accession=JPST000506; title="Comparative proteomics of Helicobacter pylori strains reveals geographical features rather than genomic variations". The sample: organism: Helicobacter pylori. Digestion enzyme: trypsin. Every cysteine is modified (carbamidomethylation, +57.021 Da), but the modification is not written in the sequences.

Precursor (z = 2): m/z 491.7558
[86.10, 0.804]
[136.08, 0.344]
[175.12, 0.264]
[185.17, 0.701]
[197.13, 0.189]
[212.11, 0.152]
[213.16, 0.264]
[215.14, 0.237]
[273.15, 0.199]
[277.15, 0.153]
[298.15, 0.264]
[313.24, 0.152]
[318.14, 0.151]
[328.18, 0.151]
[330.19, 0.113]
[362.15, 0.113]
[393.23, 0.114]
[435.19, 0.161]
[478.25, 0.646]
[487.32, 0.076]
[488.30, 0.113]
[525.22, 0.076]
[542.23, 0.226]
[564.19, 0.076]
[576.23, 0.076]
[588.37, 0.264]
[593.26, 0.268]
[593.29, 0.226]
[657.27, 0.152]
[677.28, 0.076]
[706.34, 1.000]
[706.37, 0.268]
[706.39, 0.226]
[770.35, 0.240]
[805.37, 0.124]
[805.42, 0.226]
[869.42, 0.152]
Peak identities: 175.12: y1 +R, 542.23: y4 +YM(+15.99)G, 657.27: y5 +D, 770.35: y6 +L, 869.42: y7 +V, 213.16: b2 +IV, 362.15: y3-NH3, 525.22: y4-NH3, 805.42: y7-CH4SO, 185.17: a2
Assignment: IVLDYM(+15.99)GR
Confidence: firm, 99%
Competing matches: none
Modified residues: oxidation on M6
Mass error: +1.7 ppm
Matched intensity: 27%
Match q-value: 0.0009
Observed mass: 981.497 Da
Order taken from the database: Y5-G7